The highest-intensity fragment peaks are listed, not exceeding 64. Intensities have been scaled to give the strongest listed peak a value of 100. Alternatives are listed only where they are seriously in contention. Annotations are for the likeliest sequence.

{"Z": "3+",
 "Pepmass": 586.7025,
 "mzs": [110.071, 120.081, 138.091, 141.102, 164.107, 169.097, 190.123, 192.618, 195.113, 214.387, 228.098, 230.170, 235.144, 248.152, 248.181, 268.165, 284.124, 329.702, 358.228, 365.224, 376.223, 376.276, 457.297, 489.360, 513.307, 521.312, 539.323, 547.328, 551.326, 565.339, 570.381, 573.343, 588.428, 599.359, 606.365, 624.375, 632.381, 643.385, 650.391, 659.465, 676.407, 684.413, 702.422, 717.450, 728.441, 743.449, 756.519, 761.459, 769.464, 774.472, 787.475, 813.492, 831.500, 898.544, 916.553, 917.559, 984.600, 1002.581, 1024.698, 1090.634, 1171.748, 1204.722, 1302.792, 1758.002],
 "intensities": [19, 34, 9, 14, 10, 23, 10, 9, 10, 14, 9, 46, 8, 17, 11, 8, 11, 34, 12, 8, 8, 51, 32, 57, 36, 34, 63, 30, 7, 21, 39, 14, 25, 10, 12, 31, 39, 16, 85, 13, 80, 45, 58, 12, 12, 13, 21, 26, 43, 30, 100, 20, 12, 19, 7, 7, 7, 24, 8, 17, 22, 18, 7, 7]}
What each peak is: 376.276: y1, 489.360: y2, 588.428: y3, 659.465: y4, 756.519: y5, 358.228: b2, 457.297: b3, 570.381: b4, 717.450: b5, 774.472: b6, 1002.581: b8, 268.165: int(PAV), 284.124: int(DPA), 120.081: imm F, 230.170: tag ion
Possible sequences:
#1 (+229.16)-GAVLFGLDPAVIK(+229.16), probability 99%
Precursor error: -0.0 ppm
Intensity explained: 27%
Cleavages seen: 10 of 12
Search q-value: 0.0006
Protein: Heat shock 70 kDa protein 12A (HSPA12A, O43301)
Position in protein: 517-529
Organism: Homo sapiens
Neutral mass: 1757.086 Da

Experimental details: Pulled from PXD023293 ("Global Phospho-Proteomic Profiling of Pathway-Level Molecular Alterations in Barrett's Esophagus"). Derived from Homo sapiens. Sample details: material: esophageal biopsy; multiplexed: Barrett's esophagus, paired adjacent normal and non-Barrett's control biopsies. Proteolysis was carried out with trypsin. Instrument | Q Exactive HF-X. Multiply charged fragments may be listed at their singly charged m/z, since the data were charge-deconvoluted.